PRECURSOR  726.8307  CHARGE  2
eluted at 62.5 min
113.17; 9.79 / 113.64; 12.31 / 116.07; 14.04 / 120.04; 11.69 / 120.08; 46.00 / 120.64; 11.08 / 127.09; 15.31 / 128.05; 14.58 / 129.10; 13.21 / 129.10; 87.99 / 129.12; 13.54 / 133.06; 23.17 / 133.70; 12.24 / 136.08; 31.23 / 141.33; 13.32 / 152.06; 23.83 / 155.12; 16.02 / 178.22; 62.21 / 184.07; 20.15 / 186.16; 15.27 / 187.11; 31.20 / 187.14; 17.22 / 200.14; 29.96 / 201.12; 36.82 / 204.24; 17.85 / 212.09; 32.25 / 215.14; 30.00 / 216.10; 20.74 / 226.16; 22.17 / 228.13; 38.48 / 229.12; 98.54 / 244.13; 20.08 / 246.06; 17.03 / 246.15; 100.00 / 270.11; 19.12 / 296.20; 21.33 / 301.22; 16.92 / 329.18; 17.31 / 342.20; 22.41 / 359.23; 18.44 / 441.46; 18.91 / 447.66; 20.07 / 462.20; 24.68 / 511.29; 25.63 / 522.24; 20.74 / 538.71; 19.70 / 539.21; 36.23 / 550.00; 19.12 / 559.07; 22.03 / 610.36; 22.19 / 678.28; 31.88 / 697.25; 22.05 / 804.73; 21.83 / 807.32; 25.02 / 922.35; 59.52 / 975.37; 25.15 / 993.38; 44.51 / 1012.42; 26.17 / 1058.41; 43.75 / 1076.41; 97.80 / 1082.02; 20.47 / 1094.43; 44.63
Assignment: LSGGM[Oxidation]SEEDATLNL
Confidence: high, 99%
PTMs: oxidation on M5 | Molecular formula: C58H97N15O26S | Precursor mass error: +1.3 ppm | Protein's organism: Homo sapiens | Order not shown by the fragments: L1-S2, G3-M5, S6-E7, N13-L14
What each peak is:
113.17; 9.79 (?) / 113.64; 12.31 (?) / 116.07; 14.04 (?) / 120.04; 11.69 (?) / 120.08; 46.00 (?) / 120.64; 11.08 (?) / 127.09; 15.31 (?) / 128.05; 14.58 (?) / 129.10; 13.21 (?) / 129.10; 87.99 (?) / 129.12; 13.54 (?) / 133.06; 23.17 (?) / 133.70; 12.24 (?) / 136.08; 31.23 (?) / 141.33; 13.32 (?) / 152.06; 23.83 (?) / 155.12; 16.02 (?) / 178.22; 62.21 (?) / 184.07; 20.15 (?) / 186.16; 15.27 (?) / 187.11; 31.20 (?) / 187.14; 17.22 (?) / 200.14; 29.96 (?) / 201.12; 36.82 (b2) / 204.24; 17.85 (?) / 212.09; 32.25 (?) / 215.14; 30.00 (?) / 216.10; 20.74 (?) / 226.16; 22.17 (?) / 228.13; 38.48 (y2-H2O) / 229.12; 98.54 (y2-NH3) / 244.13; 20.08 (?) / 246.06; 17.03 (?) / 246.15; 100.00 (y2) / 270.11; 19.12 (?) / 296.20; 21.33 (?) / 301.22; 16.92 (?) / 329.18; 17.31 (int(TLN)) / 342.20; 22.41 (y3-NH3) / 359.23; 18.44 (y3) / 441.46; 18.91 (?) / 447.66; 20.07 (?) / 462.20; 24.68 (b5) / 511.29; 25.63 (?) / 522.24; 20.74 (?) / 538.71; 19.70 (?) / 539.21; 36.23 (?) / 550.00; 19.12 (?) / 559.07; 22.03 (?) / 610.36; 22.19 (?) / 678.28; 31.88 (b7) / 697.25; 22.05 (?) / 804.73; 21.83 (?) / 807.32; 25.02 (b8) / 922.35; 59.52 (b9) / 975.37; 25.15 (b10-H2O) / 993.38; 44.51 (b10) / 1012.42; 26.17 (?) / 1058.41; 43.75 (?) / 1076.41; 97.80 (b11-H2O) / 1082.02; 20.47 (?) / 1094.43; 44.63 (b11)

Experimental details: The origin of the sample is Homo sapiens. Sample conditions: extract: HLA-I bound peptides (immunoprecipitation). No protease was added before measurement. Which instrument and fragmentation? Orbitrap Fusion Lumos and HCD.